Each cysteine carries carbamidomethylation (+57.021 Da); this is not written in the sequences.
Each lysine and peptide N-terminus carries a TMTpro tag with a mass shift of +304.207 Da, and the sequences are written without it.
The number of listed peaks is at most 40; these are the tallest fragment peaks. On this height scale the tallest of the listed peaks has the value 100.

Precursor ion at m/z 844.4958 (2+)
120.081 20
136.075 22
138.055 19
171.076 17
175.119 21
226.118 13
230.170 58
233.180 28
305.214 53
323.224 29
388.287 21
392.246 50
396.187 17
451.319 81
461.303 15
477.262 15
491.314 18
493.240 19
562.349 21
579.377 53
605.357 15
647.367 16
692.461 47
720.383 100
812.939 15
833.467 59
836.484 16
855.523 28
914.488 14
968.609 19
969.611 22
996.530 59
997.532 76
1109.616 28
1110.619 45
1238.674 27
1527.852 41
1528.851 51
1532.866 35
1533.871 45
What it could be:
#1 SVNDLYIQK, 99%
Mass error: -1.8 ppm
Intensity explained: 50%
Cleavages seen: 8 of 8
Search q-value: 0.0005
Source protein: Heparin cofactor 2 (SERPIND1, P05546)
Protein positions: 220-228
Species: Homo sapiens
Order not shown by the fragments: none
Labelled peaks: 451.319 = y1, 579.377 = y2, 692.461 = y3, 855.523 = y4, 968.609 = y5, 392.246 = b1, 491.314 = b2, 605.357 = b3, 720.383 = b4, 833.467 = b5, 996.530 = b6, 1109.616 = b7, 562.349 = y2-NH3, 136.075 = Imm-Y, 305.214 = intact tag, 969.611 = y5 M+1

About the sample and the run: The biological source of the sample is Homo sapiens. The peptides result from digestion with trypsin. Run on Orbitrap Exploris 480, fragmented with HCD.